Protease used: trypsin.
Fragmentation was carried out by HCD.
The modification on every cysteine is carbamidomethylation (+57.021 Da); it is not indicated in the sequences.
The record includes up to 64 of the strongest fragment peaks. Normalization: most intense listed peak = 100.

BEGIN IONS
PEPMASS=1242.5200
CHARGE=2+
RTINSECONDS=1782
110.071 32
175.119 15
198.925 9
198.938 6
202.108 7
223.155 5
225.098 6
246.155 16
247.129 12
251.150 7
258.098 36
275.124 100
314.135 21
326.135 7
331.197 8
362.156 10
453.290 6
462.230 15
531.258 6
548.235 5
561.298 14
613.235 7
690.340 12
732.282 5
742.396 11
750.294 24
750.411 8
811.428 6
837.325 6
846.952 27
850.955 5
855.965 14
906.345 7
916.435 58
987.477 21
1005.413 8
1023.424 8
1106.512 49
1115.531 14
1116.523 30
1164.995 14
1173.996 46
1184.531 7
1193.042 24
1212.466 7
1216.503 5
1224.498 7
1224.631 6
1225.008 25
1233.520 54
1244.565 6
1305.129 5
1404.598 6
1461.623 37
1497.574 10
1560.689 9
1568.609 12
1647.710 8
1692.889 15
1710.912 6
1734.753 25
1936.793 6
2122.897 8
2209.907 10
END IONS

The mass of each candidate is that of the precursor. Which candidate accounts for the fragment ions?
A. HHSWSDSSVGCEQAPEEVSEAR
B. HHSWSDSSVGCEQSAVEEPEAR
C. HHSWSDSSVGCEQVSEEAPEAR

HHSWSDSSVGCEQAPEEVSEAR, labeled A. Totals of matched b and y ions: 25 for A, 21 for B and 21 for C.

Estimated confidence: near certain
Fragment matches:
175.119: y1
246.155: y2
462.230: y4
561.298: y5
690.340: y6
916.435: y8
987.477: y9
1115.531: y10
1244.565: y11
1404.598: y12
1461.623: y13
1560.689: y14
1647.710: y15
1734.753: y16
2122.897: y19
2209.907: y20
1173.996: y21^2
275.124: b2
362.156: b3
548.235: b4
750.294: b6
837.325: b7
1023.424: b9
1497.574: b13
1568.609: b14
1164.995: y21-H2O^2
732.282: b6-H2O
906.345: b8-H2O
1005.413: b9-H2O
247.129: a2
1233.520: p-H2O^2
225.098: internal HS
110.071: immonium H